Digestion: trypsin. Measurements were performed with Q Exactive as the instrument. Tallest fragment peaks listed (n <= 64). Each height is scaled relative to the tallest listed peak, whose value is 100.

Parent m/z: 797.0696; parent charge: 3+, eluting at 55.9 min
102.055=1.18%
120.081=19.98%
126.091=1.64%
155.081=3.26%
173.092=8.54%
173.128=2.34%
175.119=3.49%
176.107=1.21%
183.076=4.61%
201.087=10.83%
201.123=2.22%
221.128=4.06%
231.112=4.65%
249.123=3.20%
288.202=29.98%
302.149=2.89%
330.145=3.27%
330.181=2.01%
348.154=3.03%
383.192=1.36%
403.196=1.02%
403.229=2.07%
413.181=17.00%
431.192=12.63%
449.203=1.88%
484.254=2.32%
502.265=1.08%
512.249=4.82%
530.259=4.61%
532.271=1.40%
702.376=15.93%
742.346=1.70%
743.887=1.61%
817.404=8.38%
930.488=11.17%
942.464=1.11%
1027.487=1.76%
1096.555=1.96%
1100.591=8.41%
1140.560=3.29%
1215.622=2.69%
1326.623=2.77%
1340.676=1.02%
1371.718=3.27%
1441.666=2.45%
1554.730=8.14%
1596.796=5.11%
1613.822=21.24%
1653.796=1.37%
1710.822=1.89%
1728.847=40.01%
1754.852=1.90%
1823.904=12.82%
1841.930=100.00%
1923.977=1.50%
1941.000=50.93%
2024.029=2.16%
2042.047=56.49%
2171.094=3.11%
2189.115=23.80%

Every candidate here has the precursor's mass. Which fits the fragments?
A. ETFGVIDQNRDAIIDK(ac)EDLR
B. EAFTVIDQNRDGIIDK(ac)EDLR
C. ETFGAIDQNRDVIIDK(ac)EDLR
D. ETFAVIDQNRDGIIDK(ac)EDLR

The answer is B. The b and y ion matches total 7 for A, 19 for B, 7 for C and 15 for D.

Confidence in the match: 0.99
Peak labels: y15 at 1841.930; y17 at 2042.047; y16 at 1941.000; y14 at 1728.847; y2 at 288.202; y18 at 2189.115; y13 at 1613.822; imm F at 120.081; y5 at 702.376; b4-H2O at 431.192; y7 at 930.488; b2 at 201.087; a2 at 173.092; y9 at 1100.591; y6 at 817.404; y13-NH3 at 1596.796; internal FT-H2O at 231.112; b5-H2O at 530.259; b2-H2O at 183.076; internal FT-CO at 221.128; y1 at 175.119; b3-H2O at 330.145; y11 at 1371.718; internal FT at 249.123; y18-H2O at 2171.094; b3 at 348.154; y10 at 1215.622; internal TV-CO at 173.128; internal TV at 201.123; y17-H2O at 2024.029; y3 at 403.229; y14-H2O at 1710.822; b4 at 449.203; imm K(ac)-NH3 at 126.091; y16-NH3 at 1923.977; y4 at 532.271; a1 at 102.055